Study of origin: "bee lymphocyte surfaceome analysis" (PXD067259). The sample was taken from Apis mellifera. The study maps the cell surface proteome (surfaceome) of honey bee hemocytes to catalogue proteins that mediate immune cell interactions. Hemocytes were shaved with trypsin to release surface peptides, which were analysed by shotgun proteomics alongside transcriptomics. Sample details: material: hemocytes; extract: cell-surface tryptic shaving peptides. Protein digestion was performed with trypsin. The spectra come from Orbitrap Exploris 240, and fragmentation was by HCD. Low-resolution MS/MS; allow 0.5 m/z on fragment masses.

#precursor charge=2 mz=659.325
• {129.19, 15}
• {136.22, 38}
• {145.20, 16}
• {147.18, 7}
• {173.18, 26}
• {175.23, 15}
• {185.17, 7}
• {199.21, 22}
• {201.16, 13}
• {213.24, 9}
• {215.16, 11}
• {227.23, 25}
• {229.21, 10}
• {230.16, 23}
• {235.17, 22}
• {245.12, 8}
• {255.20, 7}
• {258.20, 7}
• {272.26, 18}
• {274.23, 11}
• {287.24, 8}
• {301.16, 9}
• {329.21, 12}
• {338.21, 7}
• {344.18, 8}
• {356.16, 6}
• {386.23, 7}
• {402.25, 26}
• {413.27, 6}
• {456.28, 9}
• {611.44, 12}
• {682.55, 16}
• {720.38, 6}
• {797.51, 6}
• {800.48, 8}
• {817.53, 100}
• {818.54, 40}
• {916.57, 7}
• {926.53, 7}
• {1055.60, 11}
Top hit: TANDVPGPYEVR (0.99)
Modifications: none
Chemical formula: C57H88N16O20
Theoretical neutral mass: 1316.6361 Da
Explained intensity: 49%
Observed mass: 1316.635 Da
Ions assigned:
• {129.19, 15} [?]
• {136.22, 38} [Y immonium]
• {145.20, 16} [a2]
• {147.18, 7} [?]
• {173.18, 26} [b2]
• {175.23, 15} [y1]
• {185.17, 7} [?]
• {199.21, 22} [?]
• {201.16, 13} [?]
• {213.24, 9} [?]
• {215.16, 11} [?]
• {227.23, 25} [?]
• {229.21, 10} [?]
• {230.16, 23} [?]
• {235.17, 22} [?]
• {245.12, 8} [?]
• {255.20, 7} [?]
• {258.20, 7} [?]
• {272.26, 18} [?]
• {274.23, 11} [y2]
• {287.24, 8} [b3]
• {301.16, 9} [?]
• {329.21, 12} [?]
• {338.21, 7} [?]
• {344.18, 8} [?]
• {356.16, 6} [?]
• {386.23, 7} [y3-17]
• {402.25, 26} [b4]
• {413.27, 6} [?]
• {456.28, 9} [?]
• {611.44, 12} [?]
• {682.55, 16} [?]
• {720.38, 6} [y6]
• {797.51, 6} [?]
• {800.48, 8} [y7-17]
• {817.53, 100} [y7]
• {818.54, 40} [y7 isotope]
• {916.57, 7} [y8]
• {926.53, 7} [?]
• {1055.60, 11} [?]